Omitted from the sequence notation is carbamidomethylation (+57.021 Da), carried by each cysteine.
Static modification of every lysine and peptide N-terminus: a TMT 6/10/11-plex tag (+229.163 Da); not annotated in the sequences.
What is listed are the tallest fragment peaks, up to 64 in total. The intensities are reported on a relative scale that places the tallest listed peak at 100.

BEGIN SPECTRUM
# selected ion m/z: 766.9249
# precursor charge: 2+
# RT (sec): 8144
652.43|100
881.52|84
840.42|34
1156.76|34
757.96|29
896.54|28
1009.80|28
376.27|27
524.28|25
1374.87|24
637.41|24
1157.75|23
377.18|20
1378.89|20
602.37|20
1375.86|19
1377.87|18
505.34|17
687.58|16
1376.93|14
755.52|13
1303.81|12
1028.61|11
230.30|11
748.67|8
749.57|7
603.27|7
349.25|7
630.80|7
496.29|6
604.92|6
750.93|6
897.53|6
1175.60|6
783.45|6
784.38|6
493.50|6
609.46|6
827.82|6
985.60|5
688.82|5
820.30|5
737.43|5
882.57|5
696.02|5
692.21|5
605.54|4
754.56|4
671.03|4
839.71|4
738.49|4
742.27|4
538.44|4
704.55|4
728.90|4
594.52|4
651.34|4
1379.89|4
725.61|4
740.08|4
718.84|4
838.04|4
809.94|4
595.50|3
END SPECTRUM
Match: FFLEDFEK 99%
Mods: only the fixed ones
Calculated mass: 1531.8328 Da
Error: +1.6 ppm
Bond coverage: 6 of 7
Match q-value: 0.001
Species: Paratrimastix pyriformis
Residues whose order the peaks leave open: E4-D5
Peak identities:
m/z 349.25: a1
m/z 376.27: y1
m/z 505.34: y2
m/z 524.28: b2
m/z 609.46: a3
m/z 637.41: b3
m/z 652.43: y3
m/z 757.96: parent-18^2
m/z 881.52: b5
m/z 882.57: b5 M+1
m/z 896.54: y5
m/z 897.53: y5 M+1
m/z 1028.61: b6
m/z 1156.76: y7
m/z 1157.75: y7 M+1

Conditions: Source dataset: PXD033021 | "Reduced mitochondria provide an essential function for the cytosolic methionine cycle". Source organism: Paratrimastix pyriformis. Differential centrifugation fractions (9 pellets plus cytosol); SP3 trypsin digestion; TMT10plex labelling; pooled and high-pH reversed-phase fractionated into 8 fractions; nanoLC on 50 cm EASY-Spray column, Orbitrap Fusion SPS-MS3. Experimental condition: material: cells; tmt channels: differential centrifugation subcellular fractions (LOPIT). The protease used was trypsin. Spectra were recorded on Orbitrap Fusion using CID fragmentation. The fragment scans are low resolution (about ±0.5 m/z).